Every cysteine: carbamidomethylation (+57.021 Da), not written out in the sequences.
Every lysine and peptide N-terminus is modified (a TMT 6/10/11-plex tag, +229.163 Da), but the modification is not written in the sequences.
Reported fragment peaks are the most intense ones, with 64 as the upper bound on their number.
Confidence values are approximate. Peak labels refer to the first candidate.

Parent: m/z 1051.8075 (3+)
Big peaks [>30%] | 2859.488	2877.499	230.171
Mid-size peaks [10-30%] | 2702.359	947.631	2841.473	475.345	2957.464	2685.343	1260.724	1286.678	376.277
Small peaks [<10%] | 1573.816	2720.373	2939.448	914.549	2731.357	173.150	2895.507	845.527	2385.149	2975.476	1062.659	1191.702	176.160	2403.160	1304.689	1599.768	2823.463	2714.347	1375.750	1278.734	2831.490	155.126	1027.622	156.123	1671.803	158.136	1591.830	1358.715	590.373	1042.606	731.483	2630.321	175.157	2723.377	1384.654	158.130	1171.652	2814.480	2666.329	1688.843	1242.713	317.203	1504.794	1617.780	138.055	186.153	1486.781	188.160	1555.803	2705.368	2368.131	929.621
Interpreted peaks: 230.171 is whole tag, 317.203 is b1+, 376.277 is y1+, 475.345 is y2+, 590.373 is y3+, 731.483 is b3+, 845.527 is b4+, 914.549 is b5-H3PO4+, 929.621 is y4-H2O+, 947.631 is y4+, 1042.606 is b6-H3PO4+, 1062.659 is y5+, 1171.652 is b7-H3PO4+, 1191.702 is y6+, 1260.724 is y7-H3PO4+, 1286.678 is b8-H3PO4+, 1375.750 is y8-H3PO4+, 1384.654 is b8+, 1504.794 is y9-H3PO4+, 1671.803 is y10-H3PO4+
Peptide: SGKNS[Phospho]QEDS[Phospho]EDS[Phospho]EDKDVK (0.98)
Chemical formula: C109[13C]16H208N27[15N]4O56P3; Calculated mass: 3152.4012 Da; Error: -0.2 ppm; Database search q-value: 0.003; Order taken from the database: G2-K3, S5-D8, S9-S12

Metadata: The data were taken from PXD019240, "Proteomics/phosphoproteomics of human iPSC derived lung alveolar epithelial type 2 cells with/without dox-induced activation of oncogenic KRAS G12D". The specimen is from Homo sapiens. The sample: strain: iPSC line with NKX2-1 GFP and SFTPC tdTomato reporters; material: iPSC-derived alveolar epithelial type 2 cells; genotype: doxycycline-inducible KRAS G12D in AAVS1; extract: phosphopeptide enrichment; tmt mix: doxycycline vs vehicle. Proteins were digested with trypsin. MS/MS acquired on Q Exactive HF-X. Note that fragments of known charge are reported as if singly charged.